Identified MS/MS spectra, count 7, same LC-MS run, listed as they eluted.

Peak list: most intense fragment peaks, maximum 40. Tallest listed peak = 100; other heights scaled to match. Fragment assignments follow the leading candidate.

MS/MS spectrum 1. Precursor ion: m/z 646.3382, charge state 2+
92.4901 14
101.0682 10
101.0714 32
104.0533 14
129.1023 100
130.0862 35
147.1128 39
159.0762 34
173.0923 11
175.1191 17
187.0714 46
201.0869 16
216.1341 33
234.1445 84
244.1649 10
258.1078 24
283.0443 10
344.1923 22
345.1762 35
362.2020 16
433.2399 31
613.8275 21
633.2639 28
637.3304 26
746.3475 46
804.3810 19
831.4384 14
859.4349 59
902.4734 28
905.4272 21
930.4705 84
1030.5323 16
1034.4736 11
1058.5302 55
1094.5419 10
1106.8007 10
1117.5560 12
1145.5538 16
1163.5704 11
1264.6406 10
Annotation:
- y1, 147.1128
- y2, 234.1445
- y3, 362.2020
- y4, 433.2399
- b5, 633.2639
- b6, 746.3475
- b7, 859.4349
- b8, 930.4705
- b9, 1058.5302
- b10, 1145.5538
- y1-H2O, 129.1023
- y1-NH3, 130.0862
- y2-H2O, 216.1341
- y3-H2O, 344.1923
- y3-NH3, 345.1762
- a7, 831.4384
- a8, 902.4734
- a9, 1030.5323
- precursor-H2O 2+, 637.3304
- immonium Q, 101.0714
- immonium M, 104.0533
Ranked matches:
- MSREEILAQSK (high, 99%)
Mods: none | Monoisotopic mass: 1290.6602 Da | Intensity explained: 72% | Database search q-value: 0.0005 | Protein: Myosin-9 (MYH9, A0A671YF00)
Probable co-eluting peptide: DAAETDENIASR [z=2] - y1 175.1191, b2 187.0714, b3 258.1078, y7 804.3810, y8 905.4272, y9 1034.4736

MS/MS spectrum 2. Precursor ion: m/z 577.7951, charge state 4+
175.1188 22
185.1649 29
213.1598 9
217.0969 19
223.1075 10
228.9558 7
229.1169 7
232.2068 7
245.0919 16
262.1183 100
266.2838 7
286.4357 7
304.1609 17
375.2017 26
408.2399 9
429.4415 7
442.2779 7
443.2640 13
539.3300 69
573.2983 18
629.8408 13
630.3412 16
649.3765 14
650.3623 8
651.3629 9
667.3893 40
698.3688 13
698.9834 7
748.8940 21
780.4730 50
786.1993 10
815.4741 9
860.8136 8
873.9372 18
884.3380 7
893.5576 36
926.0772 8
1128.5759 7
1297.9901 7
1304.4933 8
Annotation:
- y1, 175.1188
- y2, 304.1609
- y6, 815.4741
- y6 2+, 408.2399
- y10 2+, 573.2983
- y11 2+, 629.8408
- y12 2+, 698.3688
- y13 2+, 748.8940
- y15 2+, 873.9372
- b2, 213.1598
- a2, 185.1649
- y11 2+ isotope, 630.3412
Ranked matches:
- IVEGYSYTHLSAGDLLREER (fairly high, 90%)
Mods: none | Monoisotopic mass: 2307.1495 Da | Intensity explained: 27% | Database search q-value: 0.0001 | Protein: UMP-CMP kinase (CMPK1, A0A671WXY1)
Probable co-eluting peptide: FNIIQPGPIR [z=2] - b2 262.1183, b3 375.2017, y4 442.2779, y5 539.3300, y6 667.3893, y7 780.4730, y8 893.5576

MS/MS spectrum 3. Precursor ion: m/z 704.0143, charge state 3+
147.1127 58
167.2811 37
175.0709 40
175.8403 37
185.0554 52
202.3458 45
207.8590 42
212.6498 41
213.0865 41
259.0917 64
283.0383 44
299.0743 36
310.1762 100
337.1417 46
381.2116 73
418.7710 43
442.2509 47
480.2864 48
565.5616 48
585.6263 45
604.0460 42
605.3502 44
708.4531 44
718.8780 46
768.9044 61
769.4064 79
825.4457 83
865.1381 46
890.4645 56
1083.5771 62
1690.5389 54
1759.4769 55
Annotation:
- y1, 147.1127
- y2, 310.1762
- y3, 381.2116
- y4, 480.2864
- y13 2+, 768.9044
- y14 2+, 825.4457
- b2-H2O, 185.0554
- a2, 175.0709
- y13 2+ isotope, 769.4064
Ranked matches:
- DSEELTNEERNLLSVAYK (fairly high, 90%)
Mods: none | Monoisotopic mass: 2109.0226 Da | Intensity explained: 36% | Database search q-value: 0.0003 | Protein: Tyrosine 3-monooxygenase/tryptophan 5-monooxygenase activation protein, beta polypeptide like (LOC115567184, A0A671V5M6)

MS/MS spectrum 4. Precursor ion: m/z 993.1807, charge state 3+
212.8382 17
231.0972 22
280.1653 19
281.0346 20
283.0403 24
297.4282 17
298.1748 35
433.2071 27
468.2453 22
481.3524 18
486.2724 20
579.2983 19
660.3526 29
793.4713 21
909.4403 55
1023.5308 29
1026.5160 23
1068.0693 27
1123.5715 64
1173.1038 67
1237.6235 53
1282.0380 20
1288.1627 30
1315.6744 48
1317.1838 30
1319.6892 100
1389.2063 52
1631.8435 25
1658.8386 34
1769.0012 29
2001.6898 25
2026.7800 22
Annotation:
- y8, 909.4403
- y10, 1123.5715
- y12, 1319.6892
- y12 2+, 660.3526
- y22 2+, 1173.1038
- y23 2+, 1237.6235
- y25 2+, 1315.6744
- y26 2+, 1389.2063
- b16, 1658.8386
- b5-H2O, 486.2724
- int. SIP-H2O, 280.1653
- int. SIP, 298.1748
- int. FGVE, 433.2071
Ranked matches:
- TVFGVEPDLTREGGSIPVTLTFQEATGR (fairly high, 90%)
Mods: none | Monoisotopic mass: 2976.5193 Da | Intensity explained: 58% | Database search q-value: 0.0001 | Protein: Cytosolic non-specific dipeptidase (CNDP2, A0A671W6L7)

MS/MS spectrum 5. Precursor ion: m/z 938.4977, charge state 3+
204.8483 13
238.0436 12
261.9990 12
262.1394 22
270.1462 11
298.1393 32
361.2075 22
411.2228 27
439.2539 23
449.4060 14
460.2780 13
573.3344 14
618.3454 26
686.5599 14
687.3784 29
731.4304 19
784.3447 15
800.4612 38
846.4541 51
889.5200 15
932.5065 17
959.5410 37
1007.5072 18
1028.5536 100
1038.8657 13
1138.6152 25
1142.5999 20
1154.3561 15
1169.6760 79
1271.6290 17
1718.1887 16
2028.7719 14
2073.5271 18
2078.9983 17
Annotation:
- y2, 262.1394
- y3, 361.2075
- y4, 460.2780
- y6, 618.3454
- y7, 731.4304
- y8, 846.4541
- y9, 959.5410
- y11, 1169.6760
- b11, 1138.6152
- b10-H2O, 1007.5072
- int. TPA, 270.1462
- int. PAE, 298.1393
- int. PAEL, 411.2228
- int. PLLD, 439.2539
Ranked matches:
- KTPAELSPNSLFGMGNPLLDISAVVDK (fairly high, 90%)
Mods: none | Monoisotopic mass: 2812.4681 Da | Intensity explained: 49% | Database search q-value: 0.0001 | Protein: adenosine kinase (ADK, A0A671YU26)
Probable co-eluting peptide: LGDPAEFAHMVTSLAENPMINGEVIR [z=3] - y5 573.3344, y6 687.3784, y7 800.4612, y9 1028.5536, y10 1142.5999

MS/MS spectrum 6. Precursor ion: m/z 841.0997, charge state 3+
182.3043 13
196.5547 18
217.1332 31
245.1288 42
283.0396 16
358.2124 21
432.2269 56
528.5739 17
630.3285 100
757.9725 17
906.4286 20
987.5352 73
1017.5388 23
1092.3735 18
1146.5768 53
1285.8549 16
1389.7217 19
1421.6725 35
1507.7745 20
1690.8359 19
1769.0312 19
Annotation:
- y4, 432.2269
- y6, 630.3285
- y9, 987.5352
- b9, 1017.5388
- b10, 1146.5768
- b13, 1421.6725
- int. PF-CO, 217.1332
- int. PF, 245.1288
- int. LPF, 358.2124
Ranked matches:
- AETALREFVEMSGLPFLPTPMGK (fairly high, 90%)
Mods: none | Monoisotopic mass: 2520.2757 Da | Intensity explained: 67% | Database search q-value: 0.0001 | Protein: 2-hydroxyacyl-CoA lyase 1 (HACL1, A0A671UPI0)

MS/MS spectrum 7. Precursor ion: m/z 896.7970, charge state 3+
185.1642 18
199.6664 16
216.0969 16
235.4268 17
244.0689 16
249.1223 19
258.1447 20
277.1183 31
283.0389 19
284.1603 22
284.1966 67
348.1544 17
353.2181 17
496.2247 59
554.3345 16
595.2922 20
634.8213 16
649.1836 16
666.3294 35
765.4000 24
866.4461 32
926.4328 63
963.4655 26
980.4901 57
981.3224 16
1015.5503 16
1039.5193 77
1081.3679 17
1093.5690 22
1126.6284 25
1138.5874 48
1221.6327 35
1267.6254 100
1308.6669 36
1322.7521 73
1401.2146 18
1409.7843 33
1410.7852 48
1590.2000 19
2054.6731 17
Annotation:
- y4, 496.2247
- y5, 595.2922
- y6, 666.3294
- y7, 765.4000
- y8, 866.4461
- y9, 980.4901
- y10, 1093.5690
- y12, 1221.6327
- y13, 1308.6669
- b2, 277.1183
- b3, 348.1544
- b9, 926.4328
- b10, 1039.5193
- b11, 1138.5874
- b12, 1267.6254
- y9-NH3, 963.4655
- a2, 249.1223
- int. NT, 216.0969
- int. LSG, 258.1447
Ranked matches:
- FEALAAHDALVELSGALNTVAVSMMK (high, 99%)
Mods: none | Monoisotopic mass: 2687.3663 Da | Intensity explained: 58% | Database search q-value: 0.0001 | Protein: Fumarate hydratase, mitochondrial (FH, A0A671VNF3)
Probable co-eluting peptide: LGLVSPVILQSMFIFK [z=2] - b3 284.1966, y4 554.3345, y9 1126.6284, y11 1322.7521, y12 1409.7843

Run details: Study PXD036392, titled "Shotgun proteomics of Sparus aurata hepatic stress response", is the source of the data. This one is from Sparus aurata. Conditions of this sample: material: liver; trial: overcrowding; time: 54 days. Digest: trypsin. Spectrometer: Q Exactive.